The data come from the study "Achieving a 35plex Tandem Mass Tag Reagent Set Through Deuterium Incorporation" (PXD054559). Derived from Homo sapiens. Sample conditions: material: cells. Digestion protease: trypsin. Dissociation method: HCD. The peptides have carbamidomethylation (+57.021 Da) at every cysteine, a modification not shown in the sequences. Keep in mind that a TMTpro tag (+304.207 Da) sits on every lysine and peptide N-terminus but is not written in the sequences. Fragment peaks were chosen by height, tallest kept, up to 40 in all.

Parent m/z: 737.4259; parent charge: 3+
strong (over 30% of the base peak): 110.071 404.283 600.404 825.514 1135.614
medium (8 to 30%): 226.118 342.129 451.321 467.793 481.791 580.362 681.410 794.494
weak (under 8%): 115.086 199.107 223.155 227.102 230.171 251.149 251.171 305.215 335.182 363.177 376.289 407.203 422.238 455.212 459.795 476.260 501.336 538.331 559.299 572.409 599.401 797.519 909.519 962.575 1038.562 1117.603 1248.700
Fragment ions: 451.321 [y1], 580.362 [y2], 681.410 [y3], 794.494 [y4], 909.519 [y5], 1038.562 [y6], 1135.614 [y7], 1248.700 [y8], 404.283 [b1], 501.336 [b2], 600.404 [b3], 825.514 [b5], 962.575 [b6], 481.791 [b6++], 538.331 [b7++], 1117.603 [y7-H2O], 376.289 [a1], 572.409 [a3], 797.519 [a5], 199.107 [internal-PE-CO], 223.155 [internal-HL-CO], 226.118 [internal-PQ], 227.102 [internal-PE], 251.149 [internal-HL], 342.129 [internal-PED], 363.177 [internal-PQH], 422.238 [internal-PVPQ], 455.212 [internal-LPED], 476.260 [internal-PQHL], 559.299 [internal-PVPQH], 110.071 [Imm-H], 305.215 [cleaved tag]
Top candidate: VPVPQHLPEDLTEK
ID confidence: secure, 99%
Alternatives: none
Chemical formula: C88[13C]14H166N20[15N]4O29
Theoretical neutral mass: 2209.2604 Da
Precursor mass error: -2.0 ppm
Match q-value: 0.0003
Species: Homo sapiens
Measured neutral mass: 2209.256 Da
Order not shown by the fragments: P4-Q5